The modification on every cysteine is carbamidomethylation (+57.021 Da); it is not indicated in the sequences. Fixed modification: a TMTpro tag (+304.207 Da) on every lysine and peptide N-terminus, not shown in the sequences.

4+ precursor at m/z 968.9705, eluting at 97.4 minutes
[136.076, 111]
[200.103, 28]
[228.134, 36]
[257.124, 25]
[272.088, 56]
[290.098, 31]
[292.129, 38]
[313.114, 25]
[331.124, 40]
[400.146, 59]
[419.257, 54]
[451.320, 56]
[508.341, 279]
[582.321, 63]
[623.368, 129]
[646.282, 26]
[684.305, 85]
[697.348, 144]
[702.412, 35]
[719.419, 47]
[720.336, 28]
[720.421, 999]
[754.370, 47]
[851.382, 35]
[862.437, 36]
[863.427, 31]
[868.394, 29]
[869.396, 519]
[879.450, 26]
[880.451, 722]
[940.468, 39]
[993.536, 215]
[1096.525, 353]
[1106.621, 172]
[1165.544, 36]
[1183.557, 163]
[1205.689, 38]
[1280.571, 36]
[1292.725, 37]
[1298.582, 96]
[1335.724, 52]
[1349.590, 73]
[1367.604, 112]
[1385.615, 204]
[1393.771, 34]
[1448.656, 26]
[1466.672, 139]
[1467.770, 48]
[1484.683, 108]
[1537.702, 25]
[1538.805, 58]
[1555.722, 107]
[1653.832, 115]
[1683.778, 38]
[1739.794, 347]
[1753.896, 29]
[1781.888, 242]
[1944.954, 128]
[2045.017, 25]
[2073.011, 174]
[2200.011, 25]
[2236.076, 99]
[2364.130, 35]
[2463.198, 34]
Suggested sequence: NYDGDVQSDSVAQGYGSLGMMTSVLICPDGK (near certain, 99%)
PTMs: only the fixed ones | Chemical formula: C152[13C]14H264N38[15N]4O57S3 | Calculated mass: 3871.8564 Da | Share of listed intensity explained: 74% | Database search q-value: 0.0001 | Measured neutral mass: 3871.853 Da
Interpreted peaks: {"451.320": "y1", "508.341": "y2", "623.368": "y3", "720.421": "y4", "880.451": "y5", "993.536": "y6", "1106.621": "y7", "1205.689": "y8", "1292.725": "y9", "1393.771": "y10", "419.257": "b1", "582.321": "b2", "697.348": "b3", "754.370": "b4", "869.396": "b5", "1096.525": "b7", "1183.557": "b8", "1298.582": "b9", "1385.615": "b10", "1484.683": "b11", "1555.722": "b12", "1683.778": "b13", "702.412": "y4-H2O", "862.437": "y5-H2O", "863.427": "y5-NH3", "851.382": "b5-H2O", "1165.544": "b8-H2O", "1280.571": "b9-H2O", "1367.604": "b10-H2O", "1466.672": "b11-H2O", "1537.702": "b12-H2O", "2200.011": "b19-H2O", "200.103": "int AQ", "228.134": "int VQ", "257.124": "int AQG", "272.088": "int SDS-H2O", "290.098": "int SDS", "313.114": "int QSD-H2O", "331.124": "int QSD", "136.076": "imm Y"}

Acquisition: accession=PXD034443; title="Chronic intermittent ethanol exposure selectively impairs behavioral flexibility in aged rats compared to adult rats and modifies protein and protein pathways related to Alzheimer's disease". The analysed material came from Rattus norvegicus. Sample conditions: material: hippocampus; time: aged (70 weeks old at start); tmt mix: ethanol gavage and water gavage rats; fraction: 3. Enzyme used for proteolysis: trypsin. Instrument for these spectra: Q Exactive HF.